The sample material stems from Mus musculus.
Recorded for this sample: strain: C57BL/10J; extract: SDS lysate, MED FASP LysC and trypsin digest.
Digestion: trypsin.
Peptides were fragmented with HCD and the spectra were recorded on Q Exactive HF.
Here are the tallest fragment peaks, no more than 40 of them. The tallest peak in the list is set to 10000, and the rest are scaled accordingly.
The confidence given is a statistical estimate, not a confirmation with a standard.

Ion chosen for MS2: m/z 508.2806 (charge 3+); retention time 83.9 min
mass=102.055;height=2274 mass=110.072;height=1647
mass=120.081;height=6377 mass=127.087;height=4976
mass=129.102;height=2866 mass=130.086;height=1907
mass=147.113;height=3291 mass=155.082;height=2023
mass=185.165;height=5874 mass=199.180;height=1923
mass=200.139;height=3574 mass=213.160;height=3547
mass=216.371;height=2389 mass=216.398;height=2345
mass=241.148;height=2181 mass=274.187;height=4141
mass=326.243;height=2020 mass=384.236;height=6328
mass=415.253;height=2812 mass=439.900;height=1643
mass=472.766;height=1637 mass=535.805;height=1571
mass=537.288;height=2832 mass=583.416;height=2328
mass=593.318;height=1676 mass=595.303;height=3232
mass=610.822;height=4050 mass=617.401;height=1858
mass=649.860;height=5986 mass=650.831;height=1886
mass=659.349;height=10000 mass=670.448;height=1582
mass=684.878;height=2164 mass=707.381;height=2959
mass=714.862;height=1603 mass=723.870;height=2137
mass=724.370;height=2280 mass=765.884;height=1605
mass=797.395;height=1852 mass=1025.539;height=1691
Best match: GPGLN(deam)SIHEPLLFK - 0.45
Precursor neutral mass: 1521.820 Da
Fragment matches:
y1+	147.113
y5+	617.401
y12++	684.878
b2+	155.082
y1-H2O+	129.102
y1-NH3+	130.086
a2+	127.087
imm. E	102.055
imm. H	110.072
imm. F	120.081